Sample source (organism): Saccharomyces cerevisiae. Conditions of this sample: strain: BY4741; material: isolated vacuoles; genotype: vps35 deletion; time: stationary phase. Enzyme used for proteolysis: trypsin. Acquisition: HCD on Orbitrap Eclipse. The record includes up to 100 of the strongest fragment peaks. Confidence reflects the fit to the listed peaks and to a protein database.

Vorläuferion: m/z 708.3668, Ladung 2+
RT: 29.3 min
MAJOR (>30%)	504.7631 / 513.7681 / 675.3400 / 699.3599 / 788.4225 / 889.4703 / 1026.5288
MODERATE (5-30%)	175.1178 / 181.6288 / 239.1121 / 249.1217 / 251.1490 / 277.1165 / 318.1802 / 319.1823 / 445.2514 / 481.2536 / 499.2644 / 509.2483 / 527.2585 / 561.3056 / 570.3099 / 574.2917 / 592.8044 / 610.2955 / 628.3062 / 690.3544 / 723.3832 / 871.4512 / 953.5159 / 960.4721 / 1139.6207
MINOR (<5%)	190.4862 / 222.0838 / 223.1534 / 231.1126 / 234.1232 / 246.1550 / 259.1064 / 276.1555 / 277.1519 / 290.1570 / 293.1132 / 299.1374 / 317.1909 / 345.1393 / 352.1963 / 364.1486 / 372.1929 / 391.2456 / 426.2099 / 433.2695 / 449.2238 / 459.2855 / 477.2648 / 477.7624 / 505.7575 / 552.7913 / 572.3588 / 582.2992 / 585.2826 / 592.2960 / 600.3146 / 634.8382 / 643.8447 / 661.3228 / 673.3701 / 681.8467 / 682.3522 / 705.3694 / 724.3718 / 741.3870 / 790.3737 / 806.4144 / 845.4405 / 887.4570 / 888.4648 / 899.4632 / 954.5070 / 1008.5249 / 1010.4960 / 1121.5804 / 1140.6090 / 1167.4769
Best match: EFLHTITEQAAR (almost certain)
Calculated mass: 1414.7205 Da | Share of listed intensity explained: 78% | Protein match: Nucleoporin NIC96 (NIC96, P34077) | Residues: 618-629 | Neutral mass: 1414.719 Da | Order not shown by the fragments: none
Marked peaks: 175.1178 = y1+; 246.1550 = y2+; 317.1909 = y3+; 445.2514 = y4+; 574.2917 = y5+; 675.3400 = y6+; 788.4225 = y7+; 889.4703 = y8+; 1026.5288 = y9+; 513.7681 = y9++; 1139.6207 = y10+; 570.3099 = y10++; 643.8447 = y11++; 277.1165 = b2+; 527.2585 = b4+; 628.3062 = b5+; 741.3870 = b6+; 871.4512 = y8-H2O+; 1008.5249 = y9-H2O+; 504.7631 = y9-H2O++; 561.3056 = y10-H2O++; 634.8382 = y11-H2O++; 259.1064 = b2-H2O+; 372.1929 = b3-H2O+; 509.2483 = b4-H2O+; 610.2955 = b5-H2O+; 723.3832 = b6-H2O+; 249.1217 = a2+; 499.2644 = a4+; 600.3146 = a5+; 699.3599 = p-H2O++; 223.1534 = internal LH-CO; 239.1121 = internal HT; 251.1490 = internal LH; 352.1963 = internal LHT